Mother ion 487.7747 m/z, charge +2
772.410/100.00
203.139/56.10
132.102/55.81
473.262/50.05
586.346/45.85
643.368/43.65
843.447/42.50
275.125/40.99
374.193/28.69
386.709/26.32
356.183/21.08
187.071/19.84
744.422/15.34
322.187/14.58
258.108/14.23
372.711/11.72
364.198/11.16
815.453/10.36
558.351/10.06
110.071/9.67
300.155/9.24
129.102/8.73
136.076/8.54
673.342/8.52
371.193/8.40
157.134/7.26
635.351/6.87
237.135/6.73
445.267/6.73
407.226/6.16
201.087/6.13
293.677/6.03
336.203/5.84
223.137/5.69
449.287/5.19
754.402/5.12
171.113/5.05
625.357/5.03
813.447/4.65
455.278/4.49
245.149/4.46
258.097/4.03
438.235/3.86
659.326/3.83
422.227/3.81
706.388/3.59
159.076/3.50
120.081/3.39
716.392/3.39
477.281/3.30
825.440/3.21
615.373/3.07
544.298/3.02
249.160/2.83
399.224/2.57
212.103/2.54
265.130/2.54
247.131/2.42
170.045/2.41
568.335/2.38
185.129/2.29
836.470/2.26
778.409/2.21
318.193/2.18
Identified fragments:
132.102	y1
203.139	y2
275.125	b2
374.193	b3
473.262	b4
237.135	b4(2+)
586.346	b5
293.677	b5(2+)
643.368	b6
322.187	b6(2+)
772.410	b7
386.709	b7(2+)
843.447	b8
422.227	b8(2+)
185.129	y2-18
371.193	y4-18
356.183	b3-18
568.335	b5-18
625.357	b6-18
754.402	b7-18
825.440	b8-18
247.131	a2
445.267	a4
558.351	a5
615.373	a6
815.453	a8
159.076	int. GE-28
171.113	int. LG
187.071	int. GE
201.087	int. EA
258.108	int. GEA
300.155	int. LGE
336.203	int. HVV
399.224	int. VLGE
449.287	int. HVVL
110.071	Imm-H
Candidate: HHVVLGEAL (prob. 99%)
Modifications: none | Formula: C44H71N13O12 | Theoretical neutral mass: 973.5345 Da | Mass error: +0.3 ppm | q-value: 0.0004 | Neutral mass: 973.535 Da | Order taken from the database: none

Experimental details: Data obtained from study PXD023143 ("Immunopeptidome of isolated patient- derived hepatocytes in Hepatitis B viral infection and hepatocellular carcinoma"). Species of origin: Homo sapiens. The peptides under study were measured in the absence of a protease digestion step. Spectra were recorded on Orbitrap Fusion Lumos using HCD fragmentation.